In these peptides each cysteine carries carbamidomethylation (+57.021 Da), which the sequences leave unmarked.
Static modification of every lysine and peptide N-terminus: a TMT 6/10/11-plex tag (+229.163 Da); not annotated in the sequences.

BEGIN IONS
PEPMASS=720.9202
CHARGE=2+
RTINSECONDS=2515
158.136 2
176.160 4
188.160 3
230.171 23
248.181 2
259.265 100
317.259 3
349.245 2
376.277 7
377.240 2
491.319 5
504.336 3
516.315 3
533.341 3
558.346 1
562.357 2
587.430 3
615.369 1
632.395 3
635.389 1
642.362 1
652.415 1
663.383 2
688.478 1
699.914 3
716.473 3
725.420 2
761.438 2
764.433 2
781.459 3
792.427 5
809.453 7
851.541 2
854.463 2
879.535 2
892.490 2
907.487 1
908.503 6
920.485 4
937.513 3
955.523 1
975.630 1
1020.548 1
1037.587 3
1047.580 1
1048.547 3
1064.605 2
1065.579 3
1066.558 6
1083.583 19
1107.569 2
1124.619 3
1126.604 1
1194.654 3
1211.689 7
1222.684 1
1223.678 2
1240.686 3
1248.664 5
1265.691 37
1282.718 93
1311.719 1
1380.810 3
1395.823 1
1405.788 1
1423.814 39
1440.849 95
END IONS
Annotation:
* 376.28 = y1
* 504.34 = y2
* 632.40 = y3
* 761.44 = y4
* 908.50 = y5
* 1064.61 = y6
* 377.24 = b1
* 533.34 = b2
* 809.45 = b4
* 937.51 = b5
* 1065.58 = b6
* 615.37 = y3-NH3
* 1047.58 = y6-NH3
* 516.32 = b2-NH3
* 663.38 = b3-NH3
* 792.43 = b4-NH3
* 920.49 = b5-NH3
* 1048.55 = b6-NH3
* 349.25 = a1
* 652.42 = a3
* 781.46 = a4
* 1440.85 = precursor
* 230.17 = cleaved tag
Assignment: FRFEQQK - 0.90
Monoisotopic mass: 1439.8291 Da | Explained intensity: 32% | Cleavages seen: 6 of 6 | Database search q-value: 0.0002 | Source protein: Translation initiation factor IF-3 (infC, P55872) | Order not fixed by the main ion series: none

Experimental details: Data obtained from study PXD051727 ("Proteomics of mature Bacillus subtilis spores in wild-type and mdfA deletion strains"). The sample under study is from Bacillus subtilis PY79. Conditions of this sample: strain: PY79; material: mature spores; extract: high pH reversed-phase peptide fraction; fraction: 7. The digesting enzyme was trypsin. Measurements were performed with Orbitrap Fusion as the instrument.